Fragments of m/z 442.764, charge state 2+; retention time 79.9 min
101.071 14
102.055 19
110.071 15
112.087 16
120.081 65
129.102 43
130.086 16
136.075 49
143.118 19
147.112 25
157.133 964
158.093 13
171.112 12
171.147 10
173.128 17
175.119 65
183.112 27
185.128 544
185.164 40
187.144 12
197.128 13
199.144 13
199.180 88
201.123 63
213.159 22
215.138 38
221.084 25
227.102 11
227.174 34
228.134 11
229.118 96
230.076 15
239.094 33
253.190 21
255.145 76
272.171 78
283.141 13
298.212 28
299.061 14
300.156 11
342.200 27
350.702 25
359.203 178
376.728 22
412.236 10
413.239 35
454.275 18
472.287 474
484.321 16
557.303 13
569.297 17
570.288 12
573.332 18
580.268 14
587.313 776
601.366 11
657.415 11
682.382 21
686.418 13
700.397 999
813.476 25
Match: ALLDLSPR [confident]
Mods: none
Formula: C39H69N11O12
Monoisotopic mass: 883.5127 Da
Backbone bonds with an ion: 7 of 7
Observed mass: 883.513 Da
Explained peaks: 175.119 y1 | 272.171 y2 | 359.203 y3 | 472.287 y4 | 587.313 y5 | 700.397 y6 | 350.702 y6²⁺ | 813.476 y7 | 185.128 b2 | 298.212 b3 | 413.239 b4 | 158.093 y1-NH3 | 255.145 y2-NH3 | 454.275 y4-H2O | 228.134 y4-NH3²⁺ | 570.288 y5-NH3 | 682.382 y6-H2O | 157.133 a2 | 173.128 internal-LS-CO | 183.112 internal-LS-H2O | 199.180 internal-LL-CO | 201.123 internal-LS | 227.174 internal-LL | 229.118 internal-LD | 342.200 internal-LLD | 112.087 immonium R-NH3

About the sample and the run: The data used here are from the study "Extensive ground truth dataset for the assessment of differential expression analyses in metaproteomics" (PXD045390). The digestion used trypsin. MS/MS on Orbitrap Exploris 480, fragmentation by HCD.